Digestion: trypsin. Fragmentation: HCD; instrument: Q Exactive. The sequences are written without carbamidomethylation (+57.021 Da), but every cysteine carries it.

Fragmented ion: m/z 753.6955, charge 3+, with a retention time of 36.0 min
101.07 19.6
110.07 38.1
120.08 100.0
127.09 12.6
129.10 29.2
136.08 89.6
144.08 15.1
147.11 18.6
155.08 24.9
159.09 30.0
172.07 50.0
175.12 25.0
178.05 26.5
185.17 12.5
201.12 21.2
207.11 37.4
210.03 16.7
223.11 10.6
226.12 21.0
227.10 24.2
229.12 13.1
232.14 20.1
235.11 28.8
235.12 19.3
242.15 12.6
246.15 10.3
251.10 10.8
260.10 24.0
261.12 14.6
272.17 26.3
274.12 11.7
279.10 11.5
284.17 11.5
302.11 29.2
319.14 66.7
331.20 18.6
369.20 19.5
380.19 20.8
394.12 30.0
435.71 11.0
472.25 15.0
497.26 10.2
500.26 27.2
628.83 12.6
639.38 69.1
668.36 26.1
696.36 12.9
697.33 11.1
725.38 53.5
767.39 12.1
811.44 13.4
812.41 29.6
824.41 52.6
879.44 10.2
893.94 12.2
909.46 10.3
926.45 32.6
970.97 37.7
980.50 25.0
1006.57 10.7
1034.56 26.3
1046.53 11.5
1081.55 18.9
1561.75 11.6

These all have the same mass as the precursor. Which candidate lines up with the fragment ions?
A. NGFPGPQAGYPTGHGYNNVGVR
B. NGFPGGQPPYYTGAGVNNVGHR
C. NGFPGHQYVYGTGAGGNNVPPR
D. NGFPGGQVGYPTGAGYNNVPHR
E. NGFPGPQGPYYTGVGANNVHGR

The peptide is NGFPGPQGPYYTGVGANNVHGR (E). In terms of matched b and y ions, the counts are 6 for A, 9 for B, 6 for C, 5 for D and 13 for E.

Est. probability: 0.99
Peak identities:
  101.07 imm. Q
  110.07 imm. H
  120.08 imm. F
  127.09 int. PG-CO
  136.08 imm. Y
  144.08 a2
  155.08 int. PG
  172.07 b2
  175.12 y1
  226.12 int. PQ
  232.14 y2
  261.12 int. PY
  302.11 b3-NH3
  319.14 b3
  369.20 y3
  380.19 int. PGPQ
  696.36 y6
  767.39 y7
  824.41 y8
  893.94 y17++
  970.97 y19++
  980.50 y10
  1081.55 y11
  1561.75 y15